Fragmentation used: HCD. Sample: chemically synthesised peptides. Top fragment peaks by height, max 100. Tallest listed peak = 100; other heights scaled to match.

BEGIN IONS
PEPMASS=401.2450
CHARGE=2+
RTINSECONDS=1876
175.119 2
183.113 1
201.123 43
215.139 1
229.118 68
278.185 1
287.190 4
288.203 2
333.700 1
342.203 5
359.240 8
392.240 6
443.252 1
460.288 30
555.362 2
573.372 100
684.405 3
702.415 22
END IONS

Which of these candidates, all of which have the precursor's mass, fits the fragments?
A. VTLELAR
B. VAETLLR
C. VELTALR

C

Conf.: secure, 99%
Interpreted peaks: 175.119: y1, 288.203: y2, 359.240: y3, 460.288: y4, 573.372: y5, 287.190: y5²⁺, 702.415: y6, 229.118: b2, 342.203: b3, 443.252: b4, 555.362: y5-H2O, 278.185: y5-H2O²⁺, 684.405: y6-H2O, 201.123: a2, 392.240: precursor-H2O²⁺, 215.139: int(LT)